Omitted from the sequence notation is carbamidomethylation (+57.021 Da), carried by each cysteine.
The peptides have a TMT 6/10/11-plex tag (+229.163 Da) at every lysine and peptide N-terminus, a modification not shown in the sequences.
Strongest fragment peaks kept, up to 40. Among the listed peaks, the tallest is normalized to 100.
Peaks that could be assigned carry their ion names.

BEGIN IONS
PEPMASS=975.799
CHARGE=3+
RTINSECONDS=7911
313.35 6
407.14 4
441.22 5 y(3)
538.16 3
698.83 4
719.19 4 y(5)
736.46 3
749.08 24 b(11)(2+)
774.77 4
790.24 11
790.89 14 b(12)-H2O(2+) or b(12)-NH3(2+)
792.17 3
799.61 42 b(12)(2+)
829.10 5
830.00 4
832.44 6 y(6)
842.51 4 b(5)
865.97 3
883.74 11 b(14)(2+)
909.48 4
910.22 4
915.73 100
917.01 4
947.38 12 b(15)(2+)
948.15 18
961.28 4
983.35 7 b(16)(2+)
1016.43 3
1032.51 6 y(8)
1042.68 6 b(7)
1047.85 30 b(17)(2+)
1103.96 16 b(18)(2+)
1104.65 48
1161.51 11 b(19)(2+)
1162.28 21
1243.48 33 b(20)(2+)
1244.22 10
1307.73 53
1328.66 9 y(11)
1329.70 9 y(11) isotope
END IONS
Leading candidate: LQELEAEHGPYTPAQAEIDYQMY (high, 99%)
Mods: only the fixed ones | Calculated monoisotopic mass: 2924.3741 Da | Matched intensity: 44% | Backbone bonds with an ion: 11 of 22 | Protein: Trehalase (PAPYR_6111, A0ABQ8UFV5) | Position in protein: 966-988 | Taxon: Paratrimastix pyriformis | Residues the ladder does not order: L1-E5, A6-E7, H8-Y11, P13-A14, Q21-Y23

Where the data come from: Sample source (organism): Paratrimastix pyriformis. Conditions of this sample: material: cells; tmt channels: differential centrifugation subcellular fractions (LOPIT). Proteins were digested with trypsin. MS/MS on Orbitrap Fusion, fragmentation by CID. Fragments were measured at unit resolution, so match them within 0.5 m/z.